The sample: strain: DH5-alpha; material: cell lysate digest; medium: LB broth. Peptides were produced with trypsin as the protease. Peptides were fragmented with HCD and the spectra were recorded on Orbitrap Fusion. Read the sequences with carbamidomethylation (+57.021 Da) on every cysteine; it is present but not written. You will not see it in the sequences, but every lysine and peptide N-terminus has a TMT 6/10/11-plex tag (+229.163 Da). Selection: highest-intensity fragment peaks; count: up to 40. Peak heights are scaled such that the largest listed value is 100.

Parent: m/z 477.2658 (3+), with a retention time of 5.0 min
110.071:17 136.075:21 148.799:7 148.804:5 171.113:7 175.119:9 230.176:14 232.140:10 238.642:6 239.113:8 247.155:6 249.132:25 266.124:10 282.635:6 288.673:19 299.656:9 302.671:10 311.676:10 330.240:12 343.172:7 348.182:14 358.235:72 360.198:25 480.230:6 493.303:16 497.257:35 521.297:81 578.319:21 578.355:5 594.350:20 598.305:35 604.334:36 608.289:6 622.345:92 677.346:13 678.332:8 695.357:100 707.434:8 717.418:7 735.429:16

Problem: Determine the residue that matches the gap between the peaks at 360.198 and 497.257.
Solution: The residue matching the gap of 137.059 is histidine (H), residue mass 137.059.

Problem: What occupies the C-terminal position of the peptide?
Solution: Arginine, R.

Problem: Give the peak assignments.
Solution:
110.071 H immonium
136.075 Y immonium
175.119 y1+
232.140 y2+
239.113 int. TH
249.132 y4++
266.124 int. HQ
299.656 y5++
343.172 y3-NH3+
348.182 y6++
360.198 y3+
480.230 y4-NH3+
497.257 y4+
594.350 a3+
598.305 y5+
604.334 b3-H2O+
622.345 b3+
677.346 y6-H2O+
678.332 y6-NH3+
695.357 y6+
717.418 b4-H2O+
735.429 b4+

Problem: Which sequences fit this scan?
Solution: QYTIPTHQGR
Confidence: 99%

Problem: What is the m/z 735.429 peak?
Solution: The m/z 735.429 peak is b4+, meaning the first 4 residues (QYTI), charge 1+.

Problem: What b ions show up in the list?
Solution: b3 and b4.

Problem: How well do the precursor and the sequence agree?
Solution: The calculated m/z equals 477.2632; accordingly, the error equals +5.5 ppm.

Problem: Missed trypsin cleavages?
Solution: There are none.